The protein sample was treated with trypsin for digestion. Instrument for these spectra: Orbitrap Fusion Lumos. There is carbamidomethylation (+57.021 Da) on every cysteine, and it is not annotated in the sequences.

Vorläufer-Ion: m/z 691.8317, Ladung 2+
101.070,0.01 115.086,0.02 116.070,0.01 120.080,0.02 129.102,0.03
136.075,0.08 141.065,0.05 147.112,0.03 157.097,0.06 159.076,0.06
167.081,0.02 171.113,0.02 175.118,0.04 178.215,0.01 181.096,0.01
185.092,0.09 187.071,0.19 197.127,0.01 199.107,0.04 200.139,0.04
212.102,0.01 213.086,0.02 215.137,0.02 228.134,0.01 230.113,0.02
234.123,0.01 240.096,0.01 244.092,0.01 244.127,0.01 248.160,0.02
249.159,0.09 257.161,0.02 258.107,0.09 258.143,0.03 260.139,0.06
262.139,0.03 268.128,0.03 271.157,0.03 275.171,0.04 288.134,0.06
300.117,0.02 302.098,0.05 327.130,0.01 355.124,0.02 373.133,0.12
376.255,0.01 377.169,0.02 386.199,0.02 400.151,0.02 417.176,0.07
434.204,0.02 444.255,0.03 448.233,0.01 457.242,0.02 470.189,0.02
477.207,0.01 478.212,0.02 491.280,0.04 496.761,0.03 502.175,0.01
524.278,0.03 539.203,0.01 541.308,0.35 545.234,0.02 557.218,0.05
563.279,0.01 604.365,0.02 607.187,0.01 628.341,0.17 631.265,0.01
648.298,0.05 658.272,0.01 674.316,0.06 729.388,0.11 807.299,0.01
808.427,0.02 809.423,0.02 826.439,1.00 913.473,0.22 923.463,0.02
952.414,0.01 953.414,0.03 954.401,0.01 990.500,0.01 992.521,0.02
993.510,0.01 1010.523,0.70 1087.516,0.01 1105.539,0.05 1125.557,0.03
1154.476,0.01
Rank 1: ADADPSPTSPPTAR
Est. probability: 0.99
Mods: none; Precursor error: +1.1 ppm; Share of listed intensity explained: 72%; Cleavages seen: 10 of 13; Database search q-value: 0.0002; Residues whose order the peaks leave open: A1-D2, P11-A13
What each peak is: y8 (826.44), y10 (1010.52), y5 (541.31), y9 (913.47), b2 (187.07), y6 (628.34), b4 (373.13), y7 (729.39), b3 (258.11), int. PS (185.09), int. PS-CO (157.10), a2 (159.08), int. DAD (302.10), b6 (557.22), y1 (175.12), int. PT (199.11), y5-NH3 (524.28), y4 (444.26), y10-H2O++ (496.76), y11 (1125.56), b4-H2O (355.12), int. DP (213.09), y9++ (457.24), int. PT-CO (171.11), a3 (230.11), int. DPS (300.12), b5 (470.19), int. PS-H2O (167.08), y8-H2O (808.43), y10-H2O (992.52), y9-H2O++ (448.23), b6-H2O (539.20), y11++ (563.28), int. PT-H2O (181.10), b3-H2O (240.10)